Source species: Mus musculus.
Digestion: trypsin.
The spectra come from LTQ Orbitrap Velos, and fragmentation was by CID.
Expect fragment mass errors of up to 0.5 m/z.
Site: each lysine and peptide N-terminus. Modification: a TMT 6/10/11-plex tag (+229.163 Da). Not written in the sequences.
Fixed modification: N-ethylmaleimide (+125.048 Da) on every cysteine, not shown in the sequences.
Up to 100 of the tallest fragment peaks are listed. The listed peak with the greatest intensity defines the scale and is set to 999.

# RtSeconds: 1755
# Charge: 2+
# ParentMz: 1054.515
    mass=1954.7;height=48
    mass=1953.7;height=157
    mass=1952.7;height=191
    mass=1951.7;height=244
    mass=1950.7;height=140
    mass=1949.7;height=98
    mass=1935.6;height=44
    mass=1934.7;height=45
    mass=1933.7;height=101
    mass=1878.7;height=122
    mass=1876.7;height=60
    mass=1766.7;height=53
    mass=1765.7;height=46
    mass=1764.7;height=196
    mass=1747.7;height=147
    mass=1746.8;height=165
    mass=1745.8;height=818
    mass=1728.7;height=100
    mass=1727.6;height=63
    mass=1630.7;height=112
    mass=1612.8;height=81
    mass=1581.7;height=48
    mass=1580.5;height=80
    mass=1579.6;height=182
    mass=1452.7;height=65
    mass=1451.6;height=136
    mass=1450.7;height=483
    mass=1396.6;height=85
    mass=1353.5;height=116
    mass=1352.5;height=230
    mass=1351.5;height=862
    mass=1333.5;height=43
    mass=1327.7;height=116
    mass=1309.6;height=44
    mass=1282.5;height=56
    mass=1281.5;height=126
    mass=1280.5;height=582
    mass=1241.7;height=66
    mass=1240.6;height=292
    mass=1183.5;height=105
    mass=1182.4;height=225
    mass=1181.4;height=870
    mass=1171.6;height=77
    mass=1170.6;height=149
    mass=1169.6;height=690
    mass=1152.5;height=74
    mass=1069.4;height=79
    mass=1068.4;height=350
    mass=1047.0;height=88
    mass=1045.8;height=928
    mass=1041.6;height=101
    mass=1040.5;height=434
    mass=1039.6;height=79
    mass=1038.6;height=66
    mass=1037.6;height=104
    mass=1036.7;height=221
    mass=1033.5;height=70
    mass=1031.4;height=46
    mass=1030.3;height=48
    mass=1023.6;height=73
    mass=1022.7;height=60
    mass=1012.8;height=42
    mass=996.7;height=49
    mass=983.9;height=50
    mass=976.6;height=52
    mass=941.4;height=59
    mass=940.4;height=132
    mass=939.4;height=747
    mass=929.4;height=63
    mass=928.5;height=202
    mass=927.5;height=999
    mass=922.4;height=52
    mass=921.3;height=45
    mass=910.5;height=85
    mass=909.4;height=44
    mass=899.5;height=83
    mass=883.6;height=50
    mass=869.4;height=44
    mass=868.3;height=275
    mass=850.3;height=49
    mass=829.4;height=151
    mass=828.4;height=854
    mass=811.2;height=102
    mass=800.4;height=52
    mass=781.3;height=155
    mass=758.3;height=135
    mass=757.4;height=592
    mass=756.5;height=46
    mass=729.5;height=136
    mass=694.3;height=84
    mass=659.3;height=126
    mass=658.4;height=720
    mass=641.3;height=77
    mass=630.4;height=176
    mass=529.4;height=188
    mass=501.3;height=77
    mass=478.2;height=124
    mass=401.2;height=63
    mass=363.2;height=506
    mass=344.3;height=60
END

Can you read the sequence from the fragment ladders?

In neutral form, the 2+ precursor at m/z 1054.515 has a mass of 2107.015 Da.

y ions in order from the C-terminus, measured from water plus a proton (19.018):
y? 363.2: +344.2 = an unread stretch
y? 478.2: +115.0 = D
y? 694.3: +216.1 = a gap that may be D + T, or E + S (this step gives no order)
y? 781.3: +87.0 = S
y? 868.3: +87.0 = S
y? 939.4: +71.1 = A
y? 1068.4: +129.0 = E
y? 1181.4: +113.0 = L/I
y? 1280.5: +99.1 = V
y? 1351.5: +71.0 = A
y? 1450.7: +99.2 = V
y? 1579.6: +128.9 = E
y? 1764.7: +185.1 = a gap that may be A + N, or G + Q (this step gives no order)
End of the y ladder to MH+: 343.3 = N with the terminal +229.16

With a proton (1.007) as the starting point, the b ladder from the N-terminus reads:
b1 344.3: +343.3 = N with the terminal +229.16
b2 401.2: +56.9 = G
b3 529.4: +128.2 = Q
b4 658.4: +129.0 = E
b5 757.4: +99.0 = V
b6 828.4: +71.0 = A
b7 927.5: +99.1 = V
b8 1040.5: +113.0 = L/I
b9 1169.6: +129.1 = E
b10 1240.6: +71.0 = A
b11 1327.7: +87.1 = S
b? 1630.7: +303.0 = a gap that may be F + R, or M(+15.99) + R (this step gives no order)
b? 1745.8: +115.1 = D
b? 1876.7: +130.9 = M
Interval from the last b ion to the full peptide (MH+ less H2O): 213.3 = a gap that may be G + R, or N + V (this step gives no order)

Sequence with mass gaps: NGQEVAVLEASS[216.1]DM[213.3]. Leu and Ile weigh the same, so both are written L.

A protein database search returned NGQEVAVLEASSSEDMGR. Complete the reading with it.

Gap 216.1 -> SE (216.075)
Gap 213.3 -> GR (213.123)
Its calculated mass is 2107.005 Da, and the precursor gives 2107.015.

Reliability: 99%
Marked peaks: 344.3 = b1, 363.2 = y3, 401.2 = b2, 478.2 = y4, 501.3 = a3, 529.4 = b3, 630.4 = a4, 641.3 = b4-NH3, 658.4 = b4, 659.3 = b4 13C, 694.3 = y6, 729.5 = a5, 757.4 = b5, 758.3 = b5 13C, 781.3 = y7, 800.4 = a6, 811.2 = b6-NH3, 828.4 = b6, 829.4 = b6 13C, 850.3 = y8-H2O, 868.3 = y8, 869.4 = y8 13C, 899.5 = a7, 909.4 = b7-H2O, 910.5 = b7-NH3, 921.3 = y9-H2O, 922.4 = y9-NH3, 927.5 = b7, 928.5 = b7 13C, 939.4 = y9, 940.4 = y9 13C, 1023.6 = b8-NH3, 1040.5 = b8, 1041.6 = b8 13C, 1045.8 = p-H2O²⁺, 1068.4 = y10, 1069.4 = y10 13C, 1152.5 = b9-NH3, 1169.6 = b9, 1170.6 = b9 13C, 1181.4 = y11, 1182.4 = y11 13C, 1240.6 = b10, 1241.7 = b10 13C, 1280.5 = y12, 1281.5 = y12 13C, 1309.6 = b11-H2O, 1327.7 = b11, 1333.5 = y13-H2O, 1351.5 = y13, 1352.5 = y13 13C, 1396.6 = b12-H2O, 1450.7 = y14, 1451.6 = y14 13C, 1579.6 = y15, 1580.5 = y15 13C, 1612.8 = b14-H2O, 1630.7 = b14, 1745.8 = b15, 1764.7 = y17, 1765.7 = y17 13C, 1876.7 = b16